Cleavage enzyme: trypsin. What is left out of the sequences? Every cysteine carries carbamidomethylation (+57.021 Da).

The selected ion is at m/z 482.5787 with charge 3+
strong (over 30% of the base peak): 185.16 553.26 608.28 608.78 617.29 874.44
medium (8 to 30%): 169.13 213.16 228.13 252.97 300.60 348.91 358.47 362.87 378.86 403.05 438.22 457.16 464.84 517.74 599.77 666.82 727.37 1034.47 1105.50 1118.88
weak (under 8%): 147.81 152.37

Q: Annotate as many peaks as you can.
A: [(727.37, "y6"), (874.44, "y7 +F"), (1034.47, "y8 +C"), (517.74, "y8++"), (1105.50, "y9 +A"), (553.26, "y9++"), (617.29, "y10++ +Q"), (666.82, "y11++ +V"), (213.16, "b2 +LV"), (608.28, "y10-H2O++"), (608.78, "y10-NH3++"), (185.16, "a2"), (228.13, "int(VQ)")]

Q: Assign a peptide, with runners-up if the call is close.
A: LVQACFSLHEKN
Confidence in the match: 99%
Competing matches: none

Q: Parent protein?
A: (thale cress) hypothetical protein (AT9943_LOCUS17649, A0A7G2F699), residues 3244 to 3255; the same sequence is also encoded elsewhere (other genes: 6).

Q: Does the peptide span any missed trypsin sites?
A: 1 missed: after K11.